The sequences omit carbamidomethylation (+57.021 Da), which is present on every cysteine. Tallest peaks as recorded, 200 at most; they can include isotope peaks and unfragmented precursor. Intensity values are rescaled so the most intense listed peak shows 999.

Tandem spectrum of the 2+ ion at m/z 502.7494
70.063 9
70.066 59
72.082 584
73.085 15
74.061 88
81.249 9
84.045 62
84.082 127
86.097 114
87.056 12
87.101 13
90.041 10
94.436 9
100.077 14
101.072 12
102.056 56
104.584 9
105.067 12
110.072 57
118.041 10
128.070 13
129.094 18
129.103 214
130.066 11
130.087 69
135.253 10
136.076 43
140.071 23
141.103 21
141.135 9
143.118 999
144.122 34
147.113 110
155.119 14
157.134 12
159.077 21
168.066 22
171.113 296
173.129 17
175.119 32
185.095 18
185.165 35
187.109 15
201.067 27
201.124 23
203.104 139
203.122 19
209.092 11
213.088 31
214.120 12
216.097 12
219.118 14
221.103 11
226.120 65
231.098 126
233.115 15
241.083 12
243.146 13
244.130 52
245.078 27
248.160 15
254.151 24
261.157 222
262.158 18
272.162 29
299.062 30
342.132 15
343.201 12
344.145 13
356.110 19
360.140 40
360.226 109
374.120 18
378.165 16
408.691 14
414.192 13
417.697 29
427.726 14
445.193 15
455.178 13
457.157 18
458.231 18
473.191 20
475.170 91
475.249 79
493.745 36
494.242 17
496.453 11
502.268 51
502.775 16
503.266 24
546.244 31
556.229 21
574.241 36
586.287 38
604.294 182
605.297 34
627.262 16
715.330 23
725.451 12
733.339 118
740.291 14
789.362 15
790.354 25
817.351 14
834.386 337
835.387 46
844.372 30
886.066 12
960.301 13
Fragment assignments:
147.113 y1 +K
261.157 y2 +N
360.226 y3 +V
475.249 y4 +D
604.294 y5 +E
733.339 y6 +E
834.386 y7 +T
417.697 y7++
171.113 b2 +AV
272.162 b3 +T
129.103 y1-H2O
130.087 y1-NH3
243.146 y2-H2O
244.130 y2-NH3
343.201 y3-NH3
458.231 y4-NH3
586.287 y5-H2O
715.330 y6-H2O
408.691 y7-H2O++
254.151 b3-H2O
627.262 b6-H2O
143.118 a2
493.745 precursor-H2O++
173.129 internal-VT-CO
201.124 internal-VT
203.104 internal-TE-CO
213.088 internal-TE-H2O
214.120 internal-VN
231.098 internal-TE
245.078 internal-ED
342.132 internal-TEE-H2O
344.145 internal-EDV
356.110 internal-EED-H2O
360.140 internal-TEE
374.120 internal-EED
473.191 internal-EEDV
475.170 internal-TEED
72.082 Imm-V
74.061 Imm-T
84.045 Imm-E-H2O
84.082 Imm-K-NH3
87.056 Imm-N
102.056 Imm-E
73.085 Imm-V isotope
144.122 a2 isotope
262.158 y2 isotope
494.242 precursor-H2O++ isotope
605.297 y5 isotope
835.387 y7 isotope
Candidate sequences: {"AVTEEDVNK": "99%"}
PTMs: none
Formula: C41H69N11O18
Mass error: +2.0 ppm
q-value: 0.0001
Source protein: F-box domain-containing protein (FUG_LOCUS89450, A0A2H3GKZ0)
Location: 37-45
Observed mass: 1003.484 Da
Residues the ladder does not order: A1-V2

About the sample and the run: Material from Fusarium graminearum was analysed. Recorded for this sample: extract: stress granule-enriched fraction. The proteins were cleaved with trypsin. The instrument in this experiment was Q Exactive.